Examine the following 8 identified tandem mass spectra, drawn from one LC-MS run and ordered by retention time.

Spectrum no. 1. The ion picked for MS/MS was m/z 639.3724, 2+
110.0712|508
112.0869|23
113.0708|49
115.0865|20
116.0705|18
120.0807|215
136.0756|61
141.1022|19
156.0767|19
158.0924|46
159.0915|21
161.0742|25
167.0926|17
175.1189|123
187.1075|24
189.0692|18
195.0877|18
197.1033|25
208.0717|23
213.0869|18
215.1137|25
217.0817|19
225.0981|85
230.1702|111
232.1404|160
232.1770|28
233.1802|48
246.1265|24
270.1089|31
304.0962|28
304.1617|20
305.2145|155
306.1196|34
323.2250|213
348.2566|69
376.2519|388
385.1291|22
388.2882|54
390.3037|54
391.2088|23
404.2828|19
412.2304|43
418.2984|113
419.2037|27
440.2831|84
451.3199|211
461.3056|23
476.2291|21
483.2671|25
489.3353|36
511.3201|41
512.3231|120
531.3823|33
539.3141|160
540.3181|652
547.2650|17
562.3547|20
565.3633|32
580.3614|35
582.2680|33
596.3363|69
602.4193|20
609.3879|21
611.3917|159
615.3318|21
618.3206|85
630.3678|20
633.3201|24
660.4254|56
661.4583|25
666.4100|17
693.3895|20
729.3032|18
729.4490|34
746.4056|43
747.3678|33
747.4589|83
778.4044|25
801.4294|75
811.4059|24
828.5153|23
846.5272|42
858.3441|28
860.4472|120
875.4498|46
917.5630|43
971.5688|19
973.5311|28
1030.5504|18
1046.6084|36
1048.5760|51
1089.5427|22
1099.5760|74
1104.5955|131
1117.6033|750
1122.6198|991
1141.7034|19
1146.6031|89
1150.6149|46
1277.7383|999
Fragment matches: 175.1189 (y(1) +R), 232.1404 (y(2) +G), 618.3206 (y(6)), 747.3678 (y(7) +E), 860.4472 (y(8) +L), 418.2984 (b(1) +(tmtpro)-I), 531.3823 (b(2) +L), 660.4254 (b(3) +E), 747.4589 (b(4) +S), 846.5272 (b(5) +V), 917.5630 (b(6) +A), 1046.6084 (b(7) +E), 158.0924 (y(1)-NH3), 215.1137 (y(2)-NH3), 729.4490 (b(4)-H2O), 828.5153 (b(5)-H2O), 390.3037 (a(1)), 630.3678 (prec-H2O++), 1277.7383 (prec), 112.0869 (Imm-R-NH3), 305.2145 (tag ion)
Candidate: (tmtpro)-ILESVAEGR
Estimated confidence: good
Mods: a TMTpro tag on the N-terminus | Elemental formula: C49[13C]7H97N13[15N]2O18 | Theoretical neutral mass: 1276.7312 Da | Error: -0.7 ppm | Measured neutral mass: 1276.730 Da | Stretches of unproven order: none

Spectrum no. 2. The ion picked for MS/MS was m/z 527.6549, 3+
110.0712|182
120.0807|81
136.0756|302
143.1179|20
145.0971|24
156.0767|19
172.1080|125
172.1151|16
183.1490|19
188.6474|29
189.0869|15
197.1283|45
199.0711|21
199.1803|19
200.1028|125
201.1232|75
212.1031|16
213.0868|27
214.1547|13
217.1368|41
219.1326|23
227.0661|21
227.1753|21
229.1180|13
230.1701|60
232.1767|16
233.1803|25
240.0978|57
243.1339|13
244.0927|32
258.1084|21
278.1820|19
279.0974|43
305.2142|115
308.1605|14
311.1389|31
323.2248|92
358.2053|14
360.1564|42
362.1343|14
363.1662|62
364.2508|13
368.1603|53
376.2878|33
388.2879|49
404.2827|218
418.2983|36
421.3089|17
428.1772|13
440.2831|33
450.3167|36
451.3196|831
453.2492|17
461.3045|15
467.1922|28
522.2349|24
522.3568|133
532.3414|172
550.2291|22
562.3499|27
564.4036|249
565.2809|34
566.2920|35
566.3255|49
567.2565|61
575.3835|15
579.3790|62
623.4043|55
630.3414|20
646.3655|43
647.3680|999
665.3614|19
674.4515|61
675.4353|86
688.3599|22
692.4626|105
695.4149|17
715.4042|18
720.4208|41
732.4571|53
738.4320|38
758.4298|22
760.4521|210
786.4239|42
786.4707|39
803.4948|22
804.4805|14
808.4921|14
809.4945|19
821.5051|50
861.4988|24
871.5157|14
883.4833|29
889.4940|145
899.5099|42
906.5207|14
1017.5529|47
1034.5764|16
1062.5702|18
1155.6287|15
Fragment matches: 451.3196 (y(1) +K(tmtpro)), 564.4036 (y(2) +L), 692.4626 (y(3) +Q), 821.5051 (y(4) +E), 404.2827 (b(1) +(tmtpro)-V), 532.3414 (b(2) +Q), 647.3680 (b(3) +D), 760.4521 (b(4) +I), 889.4940 (b(5) +E), 1017.5529 (b(6) +Q), 674.4515 (y(3)-H2O), 675.4353 (y(3)-NH3), 803.4948 (y(4)-H2O), 804.4805 (y(4)-NH3), 630.3414 (b(3)-NH3), 376.2878 (a(1)), 732.4571 (a(4)), 861.4988 (a(5)), 201.1232 (int(DI-CO)), 229.1180 (int(DI)), 240.0978 (int(EQ-H2O)), 243.1339 (int(IE)), 244.0927 (int(QD)), 258.1084 (int(EQ)), 305.2142 (tag ion)
Candidate: (tmtpro)-VQDIEQLK(tmtpro)
Estimated confidence: firm
Mods: a TMTpro tag on the N-terminus and a TMTpro tag on K8 | Elemental formula: C58[13C]14H123N13[15N]4O21 | Theoretical neutral mass: 1579.9431 Da | Error: -0.1 ppm | Measured neutral mass: 1579.943 Da | Stretches of unproven order: none

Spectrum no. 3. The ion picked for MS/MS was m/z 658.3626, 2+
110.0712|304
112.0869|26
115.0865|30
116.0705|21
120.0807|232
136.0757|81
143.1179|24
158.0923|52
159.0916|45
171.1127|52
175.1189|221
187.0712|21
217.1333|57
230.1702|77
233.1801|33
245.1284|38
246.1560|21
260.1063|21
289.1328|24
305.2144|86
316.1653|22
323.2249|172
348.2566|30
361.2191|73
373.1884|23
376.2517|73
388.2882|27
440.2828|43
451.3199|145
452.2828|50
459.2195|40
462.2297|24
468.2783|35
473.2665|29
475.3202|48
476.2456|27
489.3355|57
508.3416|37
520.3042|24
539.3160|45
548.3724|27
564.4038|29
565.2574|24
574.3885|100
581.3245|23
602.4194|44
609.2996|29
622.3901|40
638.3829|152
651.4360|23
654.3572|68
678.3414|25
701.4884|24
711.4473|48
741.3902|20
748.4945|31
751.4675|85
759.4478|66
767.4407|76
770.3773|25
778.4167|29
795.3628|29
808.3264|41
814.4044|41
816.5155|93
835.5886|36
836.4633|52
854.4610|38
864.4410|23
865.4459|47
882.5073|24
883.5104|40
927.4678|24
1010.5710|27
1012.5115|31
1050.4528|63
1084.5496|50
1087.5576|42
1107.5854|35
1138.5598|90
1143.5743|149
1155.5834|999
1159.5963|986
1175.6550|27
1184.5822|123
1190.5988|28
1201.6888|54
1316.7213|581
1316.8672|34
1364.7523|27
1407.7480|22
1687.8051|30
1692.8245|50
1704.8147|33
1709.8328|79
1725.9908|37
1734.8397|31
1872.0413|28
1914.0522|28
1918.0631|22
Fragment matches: 175.1189 (y(1) +R), 565.2574 (y(4) +MQM), 678.3414 (y(5) +L), 864.4410 (y(7) +SV), 452.2828 (b(1) +(tmtpro)-F), 539.3160 (b(2) +S), 638.3829 (b(3) +V), 751.4675 (b(4) +L), 882.5073 (b(5) +M), 1010.5710 (b(6) +Q), 158.0923 (y(1)-NH3), 289.1328 (y(2)-NH3), 112.0869 (Imm-R-NH3), 120.0807 (Imm-F), 305.2144 (tag ion)
Candidate: (tmtpro)-FSVLMQMR
Estimated confidence: good
Mods: a TMTpro tag on the N-terminus | Elemental formula: C52[13C]7H99N13[15N]2O14S2 | Theoretical neutral mass: 1314.7113 Da | Error: -0.5 ppm | Measured neutral mass: 1314.711 Da | Stretches of unproven order: none

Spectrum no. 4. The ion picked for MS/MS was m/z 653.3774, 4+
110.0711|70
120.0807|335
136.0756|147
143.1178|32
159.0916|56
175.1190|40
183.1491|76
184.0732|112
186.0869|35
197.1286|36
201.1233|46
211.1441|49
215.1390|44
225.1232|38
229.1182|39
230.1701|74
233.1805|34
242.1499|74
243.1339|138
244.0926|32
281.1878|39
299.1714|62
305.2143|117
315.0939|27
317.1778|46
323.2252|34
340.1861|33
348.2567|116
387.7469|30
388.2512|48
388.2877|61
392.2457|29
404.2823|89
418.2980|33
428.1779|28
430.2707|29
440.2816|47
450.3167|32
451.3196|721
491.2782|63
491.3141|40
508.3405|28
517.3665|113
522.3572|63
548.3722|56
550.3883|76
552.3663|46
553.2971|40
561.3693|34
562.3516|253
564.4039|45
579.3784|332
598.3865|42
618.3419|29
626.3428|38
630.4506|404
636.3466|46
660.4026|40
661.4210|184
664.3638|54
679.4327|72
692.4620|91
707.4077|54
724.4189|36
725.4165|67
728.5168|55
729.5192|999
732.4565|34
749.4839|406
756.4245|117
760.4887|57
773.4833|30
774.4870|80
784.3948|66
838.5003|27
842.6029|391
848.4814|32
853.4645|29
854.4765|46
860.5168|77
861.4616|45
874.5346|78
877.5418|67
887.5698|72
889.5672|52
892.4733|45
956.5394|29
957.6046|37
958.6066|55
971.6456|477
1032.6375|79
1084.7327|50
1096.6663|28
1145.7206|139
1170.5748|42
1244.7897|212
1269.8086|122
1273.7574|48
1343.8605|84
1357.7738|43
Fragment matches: 451.3196 (y(1) +K(tmtpro)), 550.3883 (y(2) +V), 679.4327 (y(3) +E), 889.5672 (y(5) +PL), 392.2457 (b(1) +(tmtpro)-S), 562.3516 (b(3) +GL), 661.4210 (b(4) +V), 760.4887 (b(5) +V), 388.2512 (y(4)-NH3++), 120.0807 (Imm-F), 305.2143 (tag ion)
Candidate: (tmtpro)-SGLVVEDQLFDTLPLEVK(tmtpro)
Estimated confidence: good
Mods: a TMTpro tag on the N-terminus and a TMTpro tag on K18 | Elemental formula: C107[13C]14H198N22[15N]4O36 | Theoretical neutral mass: 2609.4813 Da | Error: -0.3 ppm | Source protein: Volume-regulated anion channel subunit LRRC8D (Lrrc8d, Q5U308) | Protein positions: 826-843 | Species: Rattus norvegicus | Measured neutral mass: 2609.480 Da | Stretches of unproven order: G2-L3, E6-L13, P14-L15

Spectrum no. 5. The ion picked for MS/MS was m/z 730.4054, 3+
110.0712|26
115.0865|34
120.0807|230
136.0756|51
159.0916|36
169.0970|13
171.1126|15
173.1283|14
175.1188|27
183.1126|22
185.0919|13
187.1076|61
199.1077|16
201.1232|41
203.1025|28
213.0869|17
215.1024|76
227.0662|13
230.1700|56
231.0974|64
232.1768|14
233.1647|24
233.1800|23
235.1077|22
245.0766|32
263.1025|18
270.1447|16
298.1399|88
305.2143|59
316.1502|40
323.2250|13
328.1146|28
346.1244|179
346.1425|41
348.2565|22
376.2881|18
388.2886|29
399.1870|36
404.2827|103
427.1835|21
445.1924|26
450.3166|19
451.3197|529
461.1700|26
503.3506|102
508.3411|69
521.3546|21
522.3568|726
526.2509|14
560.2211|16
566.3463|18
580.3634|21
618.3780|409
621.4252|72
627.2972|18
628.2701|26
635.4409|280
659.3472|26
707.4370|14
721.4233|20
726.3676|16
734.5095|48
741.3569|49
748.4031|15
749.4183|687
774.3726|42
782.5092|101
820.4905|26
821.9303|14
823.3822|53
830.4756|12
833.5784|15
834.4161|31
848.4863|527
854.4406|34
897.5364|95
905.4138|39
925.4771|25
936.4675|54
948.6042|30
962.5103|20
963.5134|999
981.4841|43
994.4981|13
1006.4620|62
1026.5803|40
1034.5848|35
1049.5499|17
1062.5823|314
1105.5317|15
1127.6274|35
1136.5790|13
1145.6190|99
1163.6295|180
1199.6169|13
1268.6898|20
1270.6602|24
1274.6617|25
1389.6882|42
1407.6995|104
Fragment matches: 451.3197 (y(1) +K(tmtpro)), 522.3568 (y(2) +A), 635.4409 (y(3) +L), 782.5092 (y(4) +F), 897.5364 (y(5) +D), 1026.5803 (y(6) +E), 1127.6274 (y(7) +T), 404.2827 (b(1) +(tmtpro)-V), 503.3506 (b(2) +V), 618.3780 (b(3) +D), 749.4183 (b(4) +M), 848.4863 (b(5) +V), 963.5134 (b(6) +D), 1062.5823 (b(7) +V), 1163.6295 (b(8) +T), 1407.6995 (b(10) +ED), 830.4756 (b(5)-H2O), 1145.6190 (b(8)-H2O), 1274.6617 (b(9)-H2O), 1389.6882 (b(10)-H2O), 376.2881 (a(1)), 721.4233 (a(4)), 820.4905 (a(5)), 1034.5848 (a(7)), 173.1283 (int(VT-CO)), 183.1126 (int(VT-H2O)), 187.1076 (int(VD-CO)), 201.1232 (int(VT)), 203.1025 (int(TE-CO)), 213.0869 (int(TE-H2O)), 215.1024 (int(VD)), 227.0662 (int(ED-H2O)), 231.0974 (int(TE)), 235.1077 (int(DF-CO)), 245.0766 (int(ED)), 263.1025 (int(DF)), 298.1399 (int(DVT-H2O)), 316.1502 (int(DVT)), 328.1146 (int(TED-H2O)), 346.1244 (int(TED)), 346.1425 (int(VDM)), 445.1924 (int(DVTE)), 461.1700 (int(DMVD)), 120.0807 (Imm-F), 305.2143 (tag ion)
Candidate: (tmtpro)-VVDMVDVTEDFLAK(tmtpro)
Estimated confidence: firm
Mods: a TMTpro tag on the N-terminus and a TMTpro tag on K14 | Elemental formula: C86[13C]14H163N17[15N]4O30S | Theoretical neutral mass: 2188.1947 Da | Error: -0.1 ppm | Measured neutral mass: 2188.194 Da | Stretches of unproven order: none

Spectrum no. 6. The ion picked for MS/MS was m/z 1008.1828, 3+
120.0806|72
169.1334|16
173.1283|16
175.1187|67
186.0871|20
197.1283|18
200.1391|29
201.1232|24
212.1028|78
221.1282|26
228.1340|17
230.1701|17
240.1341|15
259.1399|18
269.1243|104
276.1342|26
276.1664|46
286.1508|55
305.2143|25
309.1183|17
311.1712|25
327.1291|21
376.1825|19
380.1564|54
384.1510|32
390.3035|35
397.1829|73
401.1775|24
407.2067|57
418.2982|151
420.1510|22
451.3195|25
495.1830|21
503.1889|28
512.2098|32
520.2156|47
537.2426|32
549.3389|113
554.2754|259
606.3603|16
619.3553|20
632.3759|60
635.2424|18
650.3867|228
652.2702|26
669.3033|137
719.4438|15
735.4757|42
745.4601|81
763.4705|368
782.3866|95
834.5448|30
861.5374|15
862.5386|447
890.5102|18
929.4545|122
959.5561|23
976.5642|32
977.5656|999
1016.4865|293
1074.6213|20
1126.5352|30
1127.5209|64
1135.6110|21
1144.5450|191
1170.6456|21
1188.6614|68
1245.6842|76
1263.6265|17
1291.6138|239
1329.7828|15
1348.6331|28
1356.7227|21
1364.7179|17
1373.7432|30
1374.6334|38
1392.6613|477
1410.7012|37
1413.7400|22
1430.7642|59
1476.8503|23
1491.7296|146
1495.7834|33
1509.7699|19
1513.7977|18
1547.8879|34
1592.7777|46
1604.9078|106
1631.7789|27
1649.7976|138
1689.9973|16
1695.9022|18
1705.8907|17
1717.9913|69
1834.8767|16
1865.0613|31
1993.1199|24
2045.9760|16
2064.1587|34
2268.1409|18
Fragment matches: 175.1187 (y(1) +R), 276.1664 (y(2) +T), 407.2067 (y(3) +M), 554.2754 (y(4) +F), 669.3033 (y(5) +D), 782.3866 (y(6) +I), 929.4545 (y(7) +F), 1016.4865 (y(8) +S), 1144.5450 (y(9) +Q), 1291.6138 (y(10) +F), 1392.6613 (y(11) +T), 1491.7296 (y(12) +V), 1592.7777 (y(13) +T), 1649.7976 (y(14) +G), 1834.8767 (y(16) +GQ), 2045.9760 (y(18) +PN), 418.2982 (b(1) +(tmtpro)-I), 549.3389 (b(2) +M), 650.3867 (b(3) +T), 763.4705 (b(4) +L), 862.5386 (b(5) +V), 977.5656 (b(6) +D), 1074.6213 (b(7) +P), 1188.6614 (b(8) +N), 1245.6842 (b(9) +G), 1373.7432 (b(10) +Q), 1430.7642 (b(11) +G), 259.1399 (y(2)-NH3), 652.2702 (y(5)-NH3), 1126.5352 (y(9)-H2O), 1127.5209 (y(9)-NH3), 1631.7789 (y(14)-H2O), 632.3759 (b(3)-H2O), 745.4601 (b(4)-H2O), 959.5561 (b(6)-H2O), 1170.6456 (b(8)-H2O), 1356.7227 (b(10)-NH3), 1413.7400 (b(11)-NH3), 1513.7977 (b(12)-H2O), 390.3035 (a(1)), 735.4757 (a(4)), 834.5448 (a(5)), 173.1283 (int(TV-CO)), 186.0871 (int(GQ)), 201.1232 (int(TV)), 212.1028 (int(PN)), 269.1243 (int(PNG)), 276.1342 (int(FQ)), 327.1291 (int(DPN)), 384.1510 (int(DPNG)), 397.1829 (int(PNGQ)), 120.0806 (Imm-F), 305.2143 (tag ion)
Candidate: (tmtpro)-IMTLVDPNGQGTVTFQSFIDFMTR
Estimated confidence: firm
Mods: a TMTpro tag on the N-terminus | Elemental formula: C129[13C]7H213N31[15N]2O40S2 | Theoretical neutral mass: 3021.5265 Da | Error: +0.0 ppm | Source protein: Actinin alpha 2 (Actn2, A0A8I6ARF4) | Protein positions: 871-894 | Species: Rattus norvegicus | Measured neutral mass: 3021.527 Da | Stretches of unproven order: none

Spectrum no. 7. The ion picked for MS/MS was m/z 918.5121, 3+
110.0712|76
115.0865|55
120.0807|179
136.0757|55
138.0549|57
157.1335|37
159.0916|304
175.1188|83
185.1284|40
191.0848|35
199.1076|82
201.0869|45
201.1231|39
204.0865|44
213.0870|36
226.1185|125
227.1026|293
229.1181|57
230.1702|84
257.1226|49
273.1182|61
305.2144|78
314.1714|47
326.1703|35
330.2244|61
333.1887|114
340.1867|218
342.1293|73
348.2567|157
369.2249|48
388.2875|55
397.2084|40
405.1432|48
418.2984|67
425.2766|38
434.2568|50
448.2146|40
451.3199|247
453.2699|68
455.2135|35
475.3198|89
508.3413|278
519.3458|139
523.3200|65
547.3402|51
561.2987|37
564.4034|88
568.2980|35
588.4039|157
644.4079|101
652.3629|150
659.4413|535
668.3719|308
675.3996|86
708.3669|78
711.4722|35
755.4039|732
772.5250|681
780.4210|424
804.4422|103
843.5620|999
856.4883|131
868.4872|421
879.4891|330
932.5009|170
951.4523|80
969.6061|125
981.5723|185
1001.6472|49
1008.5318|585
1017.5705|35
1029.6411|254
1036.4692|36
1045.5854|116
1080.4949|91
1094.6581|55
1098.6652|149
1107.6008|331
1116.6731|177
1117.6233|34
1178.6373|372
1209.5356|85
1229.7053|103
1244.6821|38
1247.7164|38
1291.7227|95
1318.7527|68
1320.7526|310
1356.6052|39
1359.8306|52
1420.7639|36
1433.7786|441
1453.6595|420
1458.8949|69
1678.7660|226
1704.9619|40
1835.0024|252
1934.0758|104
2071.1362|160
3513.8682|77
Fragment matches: 451.3199 (y(1) +K(tmtpro)), 508.3413 (y(2) +G), 668.3719 (y(3) +C(cam)), 755.4039 (y(4) +S), 868.4872 (y(5) +L), 981.5723 (y(6) +L), 1094.6581 (y(7) +L), 1320.7526 (y(9) +PE), 475.3198 (b(2) +(tmtpro)-GI), 588.4039 (b(3) +L), 659.4413 (b(4) +A), 772.5250 (b(5) +I), 843.5620 (b(6) +A), 1029.6411 (b(7) +W), 1116.6731 (b(8) +S), 1247.7164 (b(9) +M), 1318.7527 (b(10) +A), 1433.7786 (b(11) +D), 652.3629 (y(9)-NH3++), 1098.6652 (b(8)-H2O), 1229.7053 (b(9)-H2O), 1001.6472 (a(7)), 157.1335 (int(LA-CO)), 185.1284 (int(LA)), 199.1076 (int(PE-CO)), 201.1231 (int(LS)), 213.0870 (int(DP)), 227.1026 (int(PE)), 340.1867 (int(PEL)), 342.1293 (int(DPE)), 405.1432 (int(SMAD)), 453.2699 (int(PELL)), 455.2135 (int(DPEL)), 159.0916 (Imm-W), 305.2144 (tag ion)
Candidate: (tmtpro)-GILAIAWSMADPELLLSC(cam)GK(tmtpro)
Estimated confidence: firm
Mods: a TMTpro tag on the N-terminus, carbamidomethylation on C18 and a TMTpro tag on K20 | Elemental formula: C112[13C]14H207N25[15N]4O34S2 | Theoretical neutral mass: 2752.5153 Da | Error: -0.3 ppm | Source protein: Protein transport protein Sec31A (Sec31a, Q9Z2Q1) | Protein positions: 262-281 | Species: Rattus norvegicus | Measured neutral mass: 2752.514 Da | Stretches of unproven order: G1-I2, P12-E13

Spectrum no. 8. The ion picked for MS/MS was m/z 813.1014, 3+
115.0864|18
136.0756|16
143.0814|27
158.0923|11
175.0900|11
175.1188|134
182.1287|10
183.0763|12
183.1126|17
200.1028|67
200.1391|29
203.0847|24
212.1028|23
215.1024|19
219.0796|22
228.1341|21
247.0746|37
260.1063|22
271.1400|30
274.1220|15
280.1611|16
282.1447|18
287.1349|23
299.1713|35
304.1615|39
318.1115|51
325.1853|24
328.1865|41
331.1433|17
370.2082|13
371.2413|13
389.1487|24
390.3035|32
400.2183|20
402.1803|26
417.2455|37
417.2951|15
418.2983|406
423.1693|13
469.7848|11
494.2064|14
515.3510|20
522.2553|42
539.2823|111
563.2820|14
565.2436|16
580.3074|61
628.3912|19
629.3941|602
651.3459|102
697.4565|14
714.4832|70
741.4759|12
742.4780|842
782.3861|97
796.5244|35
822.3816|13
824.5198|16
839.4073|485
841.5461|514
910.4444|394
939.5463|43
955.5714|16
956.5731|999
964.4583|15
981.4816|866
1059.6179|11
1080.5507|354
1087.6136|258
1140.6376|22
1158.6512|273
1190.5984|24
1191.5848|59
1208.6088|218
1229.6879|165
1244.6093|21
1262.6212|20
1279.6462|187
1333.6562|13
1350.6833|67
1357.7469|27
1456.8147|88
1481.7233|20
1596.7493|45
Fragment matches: 175.1188 (y(1) +R), 304.1615 (y(2) +E), 417.2455 (y(3) +I), 580.3074 (y(4) +Y), 651.3459 (y(5) +A), 782.3861 (y(6) +M), 839.4073 (y(7) +G), 910.4444 (y(8) +A), 981.4816 (y(9) +A), 1080.5507 (y(10) +V), 1208.6088 (y(11) +Q), 1279.6462 (y(12) +A), 1350.6833 (y(13) +A), 1481.7233 (y(14) +M), 1596.7493 (y(15) +D), 418.2983 (b(1) +(tmtpro)-L), 515.3510 (b(2) +P), 629.3941 (b(3) +N), 742.4780 (b(4) +L), 841.5461 (b(5) +V), 956.5731 (b(6) +D), 1087.6136 (b(7) +M), 1158.6512 (b(8) +A), 1229.6879 (b(9) +A), 1357.7469 (b(10) +Q), 1456.8147 (b(11) +V), 158.0923 (y(1)-NH3), 287.1349 (y(2)-NH3), 400.2183 (y(3)-NH3), 563.2820 (y(4)-NH3), 282.1447 (y(4)-NH3++), 822.3816 (y(7)-NH3), 964.4583 (y(9)-NH3), 1190.5984 (y(11)-H2O), 1191.5848 (y(11)-NH3), 1262.6212 (y(12)-NH3), 1333.6562 (y(13)-NH3), 824.5198 (b(5)-NH3), 939.5463 (b(6)-NH3), 1140.6376 (b(8)-H2O), 390.3035 (a(1)), 714.4832 (a(4)), 1059.6179 (a(7)), 115.0864 (int(AA-CO)), 143.0814 (int(AA)), 175.0900 (int(MA-CO)), 200.1028 (int(AQ)), 200.1391 (int(NL-CO)), 203.0847 (int(MA)), 212.1028 (int(PN)), 215.1024 (int(VD)), 219.0796 (int(DM-CO)), 228.1341 (int(NL)), 247.0746 (int(DM)), 260.1063 (int(AGM)), 271.1400 (int(AAQ)), 274.1220 (int(MAA)), 299.1713 (int(AQV)), 318.1115 (int(DMA)), 325.1853 (int(PNL)), 328.1865 (int(LVD)), 331.1433 (int(AAGM)), 370.2082 (int(AAQV)), 389.1487 (int(DMAA)), 402.1803 (int(MAAQ)), 423.1693 (int(GMAY)), 539.2823 (int(PNLVD)), 136.0756 (Imm-Y)
Candidate: (tmtpro)-LPNLVDMAAQVAAGMAYIER
Estimated confidence: firm
Mods: a TMTpro tag on the N-terminus | Elemental formula: C101[13C]7H178N26[15N]2O31S2 | Theoretical neutral mass: 2436.2830 Da | Error: -0.2 ppm | Source protein: Tyrosine-protein kinase Fyn (Fyn, Q62844) | Protein positions: 364-383 | Species: Rattus norvegicus | Measured neutral mass: 2436.282 Da | Stretches of unproven order: none

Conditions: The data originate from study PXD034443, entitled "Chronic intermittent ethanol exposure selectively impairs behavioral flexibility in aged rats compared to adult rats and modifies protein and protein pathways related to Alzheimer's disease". The origin of the sample is Rattus norvegicus. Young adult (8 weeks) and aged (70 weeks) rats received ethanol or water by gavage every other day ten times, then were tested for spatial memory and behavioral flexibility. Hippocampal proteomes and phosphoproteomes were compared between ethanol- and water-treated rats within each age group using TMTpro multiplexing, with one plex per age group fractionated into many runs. The sample: material: hippocampus; time: young adult (8 weeks old at start); tmt mix: ethanol gavage and water gavage rats; fraction: 24. The digestion used trypsin. Instrument: Q Exactive HF.